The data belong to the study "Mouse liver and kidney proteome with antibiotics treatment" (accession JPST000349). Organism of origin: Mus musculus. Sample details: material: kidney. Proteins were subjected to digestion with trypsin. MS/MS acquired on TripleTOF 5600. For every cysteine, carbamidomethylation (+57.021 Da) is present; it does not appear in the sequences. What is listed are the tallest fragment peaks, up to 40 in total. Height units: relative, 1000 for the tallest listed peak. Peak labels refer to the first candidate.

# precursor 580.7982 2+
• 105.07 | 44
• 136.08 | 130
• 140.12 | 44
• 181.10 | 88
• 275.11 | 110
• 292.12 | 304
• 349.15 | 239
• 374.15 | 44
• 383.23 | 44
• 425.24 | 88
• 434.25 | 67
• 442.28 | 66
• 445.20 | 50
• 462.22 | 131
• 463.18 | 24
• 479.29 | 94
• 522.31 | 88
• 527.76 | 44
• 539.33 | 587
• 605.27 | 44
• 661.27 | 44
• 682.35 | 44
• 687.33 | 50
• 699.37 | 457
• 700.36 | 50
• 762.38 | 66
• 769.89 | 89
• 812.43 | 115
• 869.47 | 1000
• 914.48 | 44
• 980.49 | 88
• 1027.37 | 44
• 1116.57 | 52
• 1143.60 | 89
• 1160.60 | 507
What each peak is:
ion	m/z
y4	442.28
y5	539.33
y6	699.37
y7	812.43
y8	869.47
b2	292.12
b3	349.15
y4-NH3	425.24
y6-NH3	682.35
y9-NH3	980.49
b4-NH3	445.20
First choice: YQGICPPVAR
Reliability: 99%
Modifications: only the fixed ones; Monoisotopic mass: 1159.5808 Da; Matched intensity: 60%; Cleavages seen: 5 of 9; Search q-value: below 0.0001; Protein: Angiotensin-converting enzyme (Ace, P09470); Organism: Mus musculus; Precursor neutral mass: 1159.582 Da; Stretches of unproven order: Y1-Q2, P7-R10